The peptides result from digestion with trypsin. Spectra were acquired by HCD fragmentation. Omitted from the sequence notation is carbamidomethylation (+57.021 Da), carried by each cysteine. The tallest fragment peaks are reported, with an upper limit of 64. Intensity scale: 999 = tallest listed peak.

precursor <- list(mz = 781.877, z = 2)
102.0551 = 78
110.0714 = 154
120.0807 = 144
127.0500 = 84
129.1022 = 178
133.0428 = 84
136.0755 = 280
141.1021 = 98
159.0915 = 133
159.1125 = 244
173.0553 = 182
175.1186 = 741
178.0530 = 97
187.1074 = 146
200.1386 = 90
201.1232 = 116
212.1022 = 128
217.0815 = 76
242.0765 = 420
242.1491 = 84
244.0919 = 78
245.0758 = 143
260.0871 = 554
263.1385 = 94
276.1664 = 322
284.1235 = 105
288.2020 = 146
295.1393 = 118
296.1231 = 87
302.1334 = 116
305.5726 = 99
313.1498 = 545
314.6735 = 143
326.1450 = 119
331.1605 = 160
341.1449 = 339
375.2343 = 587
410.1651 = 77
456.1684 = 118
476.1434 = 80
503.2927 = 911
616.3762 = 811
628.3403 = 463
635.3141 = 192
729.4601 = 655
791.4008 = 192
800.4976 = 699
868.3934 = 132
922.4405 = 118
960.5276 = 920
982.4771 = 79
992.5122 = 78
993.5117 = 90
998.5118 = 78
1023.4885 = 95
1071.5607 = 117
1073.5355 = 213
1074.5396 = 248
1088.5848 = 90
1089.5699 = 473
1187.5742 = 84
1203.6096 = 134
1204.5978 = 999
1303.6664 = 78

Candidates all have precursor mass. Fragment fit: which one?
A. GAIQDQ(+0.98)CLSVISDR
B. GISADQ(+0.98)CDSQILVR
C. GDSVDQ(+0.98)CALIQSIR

Answer C: GDSVDQ(+0.98)CALIQSIR.

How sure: secure
Marked peaks: 133.0428 imm. C(cam) | 159.1125 internal-SV-CO | 173.0553 b2 | 175.1186 y1 | 187.1074 internal-SV | 201.1232 internal-SI | 217.0815 internal-DQ(+0.98)-CO | 242.0765 b3-H2O | 242.1491 internal-IQ | 245.0758 internal-DQ(+0.98) | 260.0871 b3 | 284.1235 internal-DSV-H2O | 288.2020 y2 | 302.1334 internal-DSV | 341.1449 b4-H2O | 375.2343 y3 | 456.1684 b5-H2O | 476.1434 internal-DQ(+0.98)CA | 503.2927 y4 | 616.3762 y5 | 729.4601 y6 | 800.4976 y7 | 960.5276 y8 | 1071.5607 y9-H2O | 1089.5699 y9 | 1187.5742 y10-NH3 | 1204.5978 y10 | 1303.6664 y11